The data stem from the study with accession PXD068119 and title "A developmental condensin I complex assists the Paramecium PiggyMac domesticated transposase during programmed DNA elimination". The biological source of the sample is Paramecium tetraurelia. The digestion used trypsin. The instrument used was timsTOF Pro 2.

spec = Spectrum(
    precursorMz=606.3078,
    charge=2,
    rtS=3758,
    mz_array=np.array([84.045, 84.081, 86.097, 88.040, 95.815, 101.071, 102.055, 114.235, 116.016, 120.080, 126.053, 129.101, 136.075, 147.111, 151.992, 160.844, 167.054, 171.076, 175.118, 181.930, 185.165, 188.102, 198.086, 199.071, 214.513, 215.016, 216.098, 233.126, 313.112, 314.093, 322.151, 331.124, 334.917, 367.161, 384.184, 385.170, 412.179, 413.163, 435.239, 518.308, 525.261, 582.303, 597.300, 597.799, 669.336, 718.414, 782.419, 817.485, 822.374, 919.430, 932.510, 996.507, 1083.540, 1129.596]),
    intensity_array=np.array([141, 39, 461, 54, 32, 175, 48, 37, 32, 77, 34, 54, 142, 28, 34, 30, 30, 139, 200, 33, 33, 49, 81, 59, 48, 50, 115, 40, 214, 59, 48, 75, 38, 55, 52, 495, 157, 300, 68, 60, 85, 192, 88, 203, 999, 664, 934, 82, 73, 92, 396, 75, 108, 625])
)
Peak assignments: 84.045 (Imm-Q-17), 86.097 (Imm-L/I), 88.040 (Imm-D), 101.071 (a1), 120.080 (Imm-F), 175.118 (y1), 188.102 (a2), 198.086 (b2-18), 199.071 (b2-17), 216.098 (b2), 313.112 (b3-18), 314.093 (b3-17), 322.151 (y2), 331.124 (b3), 412.179 (b4-18), 413.163 (b4-17), 435.239 (y3), 518.308 (y4-64), 525.261 (b5-18), 582.303 (y4), 597.300 (parent-18(2+)), 597.799 (parent-17(2+)), 669.336 (y5), 782.419 (y6), 817.485 (y7-64), 932.510 (y8-64), 996.507 (y8), 1083.540 (y9)
Call: QSDVLSFIM(+15.99)R
Probability correct: 0.99
Mods: oxidation on M9
Theoretical neutral mass: 1210.6016 Da
Precursor error: -0.5 ppm
Explained intensity: 65%
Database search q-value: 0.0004
Precursor neutral mass: 1210.601 Da